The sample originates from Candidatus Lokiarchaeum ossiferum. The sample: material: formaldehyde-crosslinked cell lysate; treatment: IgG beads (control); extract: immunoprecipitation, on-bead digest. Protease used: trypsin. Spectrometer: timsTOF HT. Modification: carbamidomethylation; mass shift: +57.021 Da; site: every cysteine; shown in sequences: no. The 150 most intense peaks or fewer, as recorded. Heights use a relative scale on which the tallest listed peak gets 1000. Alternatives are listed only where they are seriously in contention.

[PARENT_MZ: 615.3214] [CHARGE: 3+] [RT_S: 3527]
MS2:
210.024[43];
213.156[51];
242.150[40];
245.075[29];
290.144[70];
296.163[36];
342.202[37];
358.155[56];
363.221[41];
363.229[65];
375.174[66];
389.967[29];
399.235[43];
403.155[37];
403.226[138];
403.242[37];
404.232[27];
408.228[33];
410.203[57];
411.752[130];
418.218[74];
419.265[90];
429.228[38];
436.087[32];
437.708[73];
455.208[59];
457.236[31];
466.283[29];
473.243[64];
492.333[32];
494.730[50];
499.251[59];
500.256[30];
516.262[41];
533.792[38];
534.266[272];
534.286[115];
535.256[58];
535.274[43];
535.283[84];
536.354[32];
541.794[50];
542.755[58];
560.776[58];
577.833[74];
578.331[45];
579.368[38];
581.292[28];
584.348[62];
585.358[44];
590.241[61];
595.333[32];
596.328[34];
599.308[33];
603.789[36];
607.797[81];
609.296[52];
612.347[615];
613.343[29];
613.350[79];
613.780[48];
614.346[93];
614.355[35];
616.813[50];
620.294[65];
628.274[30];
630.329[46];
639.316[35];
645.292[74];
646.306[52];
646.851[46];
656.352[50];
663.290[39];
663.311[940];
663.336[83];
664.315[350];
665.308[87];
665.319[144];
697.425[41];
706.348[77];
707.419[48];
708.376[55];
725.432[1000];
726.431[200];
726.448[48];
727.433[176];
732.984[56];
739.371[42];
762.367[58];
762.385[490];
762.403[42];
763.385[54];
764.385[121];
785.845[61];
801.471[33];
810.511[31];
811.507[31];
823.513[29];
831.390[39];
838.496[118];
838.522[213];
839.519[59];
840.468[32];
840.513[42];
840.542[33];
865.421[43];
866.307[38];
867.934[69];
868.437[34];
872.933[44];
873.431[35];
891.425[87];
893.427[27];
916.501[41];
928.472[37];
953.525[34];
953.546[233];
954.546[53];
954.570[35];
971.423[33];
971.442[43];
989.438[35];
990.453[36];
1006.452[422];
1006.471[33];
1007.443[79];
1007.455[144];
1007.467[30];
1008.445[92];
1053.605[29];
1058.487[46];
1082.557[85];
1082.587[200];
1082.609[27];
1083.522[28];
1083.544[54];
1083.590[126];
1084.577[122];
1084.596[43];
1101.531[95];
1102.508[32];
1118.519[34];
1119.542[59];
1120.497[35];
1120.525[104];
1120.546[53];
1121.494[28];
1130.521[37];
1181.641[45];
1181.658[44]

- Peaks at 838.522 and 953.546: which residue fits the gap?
  The observed gap, 115.024, agrees with the residue mass of aspartate (D), 115.027.

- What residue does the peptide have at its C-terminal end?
  Arginine, written R.

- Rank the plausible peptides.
  ERVNLLLDEVEMLDR [secure]

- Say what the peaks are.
  b6	725.432
y5	663.311
b5	612.347
y6	762.385
y8	1006.452
y5 isotope	664.315
y4	534.266
b8	953.546
b7	838.522
b6 isotope	726.431
b9	1082.587
b6 2nd isotope	727.433
y5 2nd isotope	665.319
y8 isotope	1007.455
y3	403.226
y9-H2O	1101.531
y7	891.425
y10-H2O^2	607.797
b5 isotope	613.350
y5-H2O	645.292
y7-NH3^2	437.708
y2	290.144
internal-VEML	473.243
y9	1119.542
b7 isotope	839.519
y6 isotope	763.385
b8 isotope	954.546
y9 isotope	1120.546
b9^2	541.794
y8-H2O^2	494.730
b6-H2O	707.419
b11-H2O^2	646.851
b10	1181.658
y4 isotope	535.274
b6^2	363.221
y4-H2O	516.262
internal-LLD	342.202
y8-NH3	989.438
b5 2nd isotope	614.355
b5-NH3	595.333
y9-NH3	1102.508
internal-DE	245.075
y3 isotope	404.232

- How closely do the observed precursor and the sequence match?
  Calc. m/z 615.3243, error -4.6 ppm.

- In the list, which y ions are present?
  y2, y3, y4, y5, y6, y7, y8 and y9.

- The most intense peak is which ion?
  Peak m/z 725.432 -> b6: the first 6 residues (ERVNLL), charge 1+.

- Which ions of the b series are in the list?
  b5, b6, b7, b8, b9 and b10.